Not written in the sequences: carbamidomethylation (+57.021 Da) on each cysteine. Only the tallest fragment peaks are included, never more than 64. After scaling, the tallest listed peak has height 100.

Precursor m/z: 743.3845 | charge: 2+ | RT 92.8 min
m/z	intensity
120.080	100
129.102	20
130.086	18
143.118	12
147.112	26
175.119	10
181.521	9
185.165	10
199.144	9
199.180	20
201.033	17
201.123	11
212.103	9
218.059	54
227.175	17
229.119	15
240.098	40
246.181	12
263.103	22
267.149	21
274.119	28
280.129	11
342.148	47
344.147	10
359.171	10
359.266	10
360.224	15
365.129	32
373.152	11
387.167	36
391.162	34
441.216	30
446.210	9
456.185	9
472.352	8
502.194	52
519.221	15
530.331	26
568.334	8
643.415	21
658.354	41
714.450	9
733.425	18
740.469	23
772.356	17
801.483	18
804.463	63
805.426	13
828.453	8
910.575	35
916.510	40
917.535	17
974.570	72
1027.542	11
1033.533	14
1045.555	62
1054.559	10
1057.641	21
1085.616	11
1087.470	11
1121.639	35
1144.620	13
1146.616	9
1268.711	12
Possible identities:
* GCFFGIANM[Oxidation]ILVK (99%)
Chemical formula: C68H108N16O17S2
Bonds covered: 10 of 12
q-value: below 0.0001
Organism: Pisum sativum
Observed mass: 1484.754 Da
Order not shown by the fragments: G1-C2, N8-M9
What each peak is: 120.080 -> Imm-F; 129.102 -> y1-H2O; 130.086 -> y1-NH3; 147.112 -> y1; 218.059 -> b2; 246.181 -> y2; 359.266 -> y3; 365.129 -> b3; 446.210 -> int. IANM[Oxidation]; 472.352 -> y4; 733.425 -> y6; 740.469 -> y7-CH4SO; 804.463 -> y7; 910.575 -> y9-CH4SO; 917.535 -> y8; 974.570 -> y9; 1057.641 -> y10-CH4SO; 1121.639 -> y10; 1268.711 -> y11

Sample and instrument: Organism of origin: Lathyrus oleraceus. Sample details: material: chloroplast membrane fraction; extract: sucrose gradient membrane fraction, in-gel tryptic digest. Digested with trypsin. The measurements were made on Orbitrap Eclipse.